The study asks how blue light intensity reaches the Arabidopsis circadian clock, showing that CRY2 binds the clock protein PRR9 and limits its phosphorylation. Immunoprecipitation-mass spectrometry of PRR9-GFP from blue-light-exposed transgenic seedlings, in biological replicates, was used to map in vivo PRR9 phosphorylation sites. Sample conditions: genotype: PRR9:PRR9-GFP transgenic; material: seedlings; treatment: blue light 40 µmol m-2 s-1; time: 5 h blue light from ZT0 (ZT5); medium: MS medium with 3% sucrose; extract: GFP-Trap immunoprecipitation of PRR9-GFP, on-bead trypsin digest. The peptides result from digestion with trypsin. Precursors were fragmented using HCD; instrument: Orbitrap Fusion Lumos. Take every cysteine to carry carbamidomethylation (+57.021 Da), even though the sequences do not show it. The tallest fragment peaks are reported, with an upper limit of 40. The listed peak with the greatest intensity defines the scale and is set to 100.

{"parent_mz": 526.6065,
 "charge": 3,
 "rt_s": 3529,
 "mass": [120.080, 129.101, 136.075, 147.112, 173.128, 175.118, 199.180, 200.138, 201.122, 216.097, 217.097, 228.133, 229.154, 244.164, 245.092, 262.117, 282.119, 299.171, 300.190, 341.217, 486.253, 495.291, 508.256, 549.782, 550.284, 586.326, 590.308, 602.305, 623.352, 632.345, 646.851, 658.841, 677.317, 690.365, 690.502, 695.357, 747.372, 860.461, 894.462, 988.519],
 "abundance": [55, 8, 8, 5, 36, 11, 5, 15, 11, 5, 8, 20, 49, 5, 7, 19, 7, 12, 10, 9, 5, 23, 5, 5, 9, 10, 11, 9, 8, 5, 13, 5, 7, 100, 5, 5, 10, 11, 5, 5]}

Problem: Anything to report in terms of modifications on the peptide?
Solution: No modifications to list.

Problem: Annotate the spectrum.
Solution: 147.11 (y(1) +K), 244.16 (y(2) +P), 341.22 (y(3) +P), 495.29 (y(5) +PG), 632.35 (y(6) +H), 747.37 (y(7) +D), 860.46 (y(8) +I), 988.52 (y(9) +Q), 602.31 (y(11)²⁺ +SQ), 658.84 (y(12)²⁺ +L), 262.12 (b(2) +FN), 129.10 (y(1)-H2O), 486.25 (y(9)-NH3²⁺), 549.78 (y(10)-H2O²⁺), 550.28 (y(10)-NH3²⁺), 245.09 (b(2)-NH3), 120.08 (F immonium)

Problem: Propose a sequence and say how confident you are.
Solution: FNLSQQIDHPGPPK (confident, 99%)

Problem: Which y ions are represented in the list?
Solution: y1, y2, y3, y5, y6, y7, y8, y9, y11 and y12.

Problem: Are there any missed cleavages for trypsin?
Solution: None present.

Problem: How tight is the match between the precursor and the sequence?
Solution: Calc. m/z 526.6072, error -1.3 ppm.

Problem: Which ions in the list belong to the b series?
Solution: b2.